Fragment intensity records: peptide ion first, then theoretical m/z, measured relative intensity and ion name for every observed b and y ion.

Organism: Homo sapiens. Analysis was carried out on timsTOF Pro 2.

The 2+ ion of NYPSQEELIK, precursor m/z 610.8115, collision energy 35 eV
373.281   30 y3; 502.324   82 y4; 631.366   33 y5; 759.425   33 y6; 846.457   21 y7;
943.509   100 y8

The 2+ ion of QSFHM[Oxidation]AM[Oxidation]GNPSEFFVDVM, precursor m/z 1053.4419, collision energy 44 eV
249.127   64 y2; 463.222   68 y4; 610.291   60 y5; 647.261   70 b5; 757.359   38 y6;
865.333   34 b7; 922.355   26 b8; 1036.397   20 b9; 1184.529   100 y10; 1643.662   41 b14

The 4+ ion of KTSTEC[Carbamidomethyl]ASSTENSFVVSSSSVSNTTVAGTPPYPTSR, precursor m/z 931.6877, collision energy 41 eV
409.214   100 y7 2+; 815.357   46 b15 2+; 817.420   33 y7; 864.891   51 b16 2+; 865.372   36 b8;
918.468   37 y8; 975.489   39 y9; 998.485   39 y20 2+; 1046.526   81 y10; 1048.019   54 y21 2+

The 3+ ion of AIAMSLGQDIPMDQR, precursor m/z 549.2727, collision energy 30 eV
256.166   46 b3; 303.178   61 y2; 323.652   68 y5 2+; 549.245   17 y4; 644.344   43 b7;
646.298   100 y5; 759.382   38 y6; 887.429   31 b9; 1002.467   34 y8

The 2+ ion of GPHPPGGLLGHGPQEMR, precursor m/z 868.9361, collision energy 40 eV
292.140   88 b3; 389.193   63 b4; 543.267   73 b6; 660.313   54 y5; 826.457   100 b9;
1020.537   65 b11; 1024.499   46 y9; 1445.732   16 y14

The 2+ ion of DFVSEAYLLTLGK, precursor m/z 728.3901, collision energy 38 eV
263.103   100 b2; 418.266   73 y4; 531.350   83 y5; 644.434   60 y6; 807.497   69 y7;
878.535   54 y8; 1007.577   33 y9; 1094.609   64 y10; 1193.678   34 y11

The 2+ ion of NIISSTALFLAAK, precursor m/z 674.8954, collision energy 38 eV
289.187   100 y3; 341.218   57 b3; 402.271   38 y4; 515.282   22 b5; 549.340   32 y5;
662.424   61 y6; 733.461   52 y7; 834.508   26 y8; 921.540   56 y9; 1008.572   63 y10;
1121.656   73 y11

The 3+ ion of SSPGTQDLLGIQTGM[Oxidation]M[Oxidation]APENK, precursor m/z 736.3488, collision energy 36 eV
455.194   57 y8 2+; 487.251   51 y4; 505.718   100 y9 2+; 558.252   60 b6; 569.747   64 y10 2+;
673.279   61 b7; 705.324   61 y6; 786.363   28 b8; 899.447   46 b9; 909.380   56 y8;
956.468   47 b10; 1010.428   92 y9; 1016.988   38 y19 2+; 1069.552   67 b11; 1138.487   58 y10;
1308.592   57 y12

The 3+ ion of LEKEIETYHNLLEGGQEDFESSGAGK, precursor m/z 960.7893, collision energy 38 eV
371.229   43 b3; 500.271   48 b4; 629.309   88 b10 2+; 634.773   100 y13 2+; 635.299   95 y7;
742.393   92 b12 2+; 742.398   49 b6; 755.836   79 y15 2+; 782.368   74 y8; 806.914   55 b13 2+;
835.425   50 b14 2+; 863.936   71 b15 2+; 897.395   64 y9; 927.965   79 b16 2+; 1026.438   27 y10;
1050.000   65 b18 2+; 1069.985   82 y20 2+; 1123.534   19 b19 2+; 1134.506   70 y21 2+; 1154.496   52 y11;
1211.517   61 y12; 1255.570   90 y23 2+; 1268.539   84 y13; 1397.582   15 y14